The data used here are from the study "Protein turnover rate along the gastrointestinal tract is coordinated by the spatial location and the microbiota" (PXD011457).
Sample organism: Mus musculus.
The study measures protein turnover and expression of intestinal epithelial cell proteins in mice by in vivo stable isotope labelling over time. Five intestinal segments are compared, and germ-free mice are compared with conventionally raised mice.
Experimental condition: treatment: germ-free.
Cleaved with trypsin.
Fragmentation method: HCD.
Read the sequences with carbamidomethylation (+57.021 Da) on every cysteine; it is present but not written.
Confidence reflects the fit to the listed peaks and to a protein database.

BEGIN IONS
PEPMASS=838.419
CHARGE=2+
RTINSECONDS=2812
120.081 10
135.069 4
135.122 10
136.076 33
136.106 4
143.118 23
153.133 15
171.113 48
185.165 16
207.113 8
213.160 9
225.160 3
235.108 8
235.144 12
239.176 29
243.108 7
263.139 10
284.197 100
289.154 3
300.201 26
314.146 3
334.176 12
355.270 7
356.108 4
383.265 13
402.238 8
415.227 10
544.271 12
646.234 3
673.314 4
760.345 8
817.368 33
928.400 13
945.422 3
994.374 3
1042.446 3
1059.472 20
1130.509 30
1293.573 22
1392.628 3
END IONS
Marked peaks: 284.197 [b3]; 171.113 [b2]; 136.076 [immonium Y]; 817.368 [y7]; 1130.509 [y10]; 300.201 [y2]; 143.118 [a2]; 1293.573 [y11]; 1059.472 [y9]; 185.165 [internal-LV-CO]; 153.133 [y1]; 928.400 [y8-NH3]; 383.265 [b4]; 334.176 [internal-VYA]; 544.271 [y4]; 235.144 [internal-VY-CO]; 415.227 [y3]; 120.081 [immonium F]; 263.139 [internal-VY]; 135.122 [y1-H2O]; 213.160 [internal-LV]; 760.345 [y6]; 235.108 [internal-YA]; 207.113 [internal-YA-CO]; 355.270 [a4]; 243.108 [internal-NQ]; 673.314 [y5]; 136.106 [y1-NH3]; 1042.446 [y9-NH3]; 1392.628 [y12]; 314.146 [internal-ANQ]; 945.422 [y8]
Likeliest peptide: GLLVYANQGSEEDFK[Label:13C(6)] (99%)
Intensity explained: 90%
Bond coverage: 13 of 14
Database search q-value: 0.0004
Measured neutral mass: 1674.823 Da